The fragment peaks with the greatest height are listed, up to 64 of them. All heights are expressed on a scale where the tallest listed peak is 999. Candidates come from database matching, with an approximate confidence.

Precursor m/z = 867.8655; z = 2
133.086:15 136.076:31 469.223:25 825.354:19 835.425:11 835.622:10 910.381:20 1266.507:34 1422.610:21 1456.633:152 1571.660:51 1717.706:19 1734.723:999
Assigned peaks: 469.223 (y3+ +RMY), 910.381 (y6+ +YYD), 1456.633 (y10+), 1571.660 (y11+ +D), 825.354 (b6+), 1266.507 (b9+ +YYD), 1422.610 (b10+ +R), 1734.723 (precursor+), 136.076 (imm Y)
Leading candidate: YDFQRDYYDRMY (90%)
Mods: none
Chemical formula: C79H103N19O24S
Calculated mass: 1733.7144 Da
Mass error: +1.2 ppm
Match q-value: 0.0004
Species: Homo sapiens
Precursor neutral mass: 1733.716 Da
Order taken from the database: F3-D6, Y7-D9, M11-Y12

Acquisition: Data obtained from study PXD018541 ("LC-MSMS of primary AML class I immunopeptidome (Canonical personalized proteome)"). The biological material was derived from Homo sapiens. Recorded for this sample: material: xenograft tumor from NSG mouse; clinical group: acute myeloid leukemia; extract: MHC class I peptides. No protease digestion was performed before the peptides were measured. MS/MS acquired on Q Exactive HF.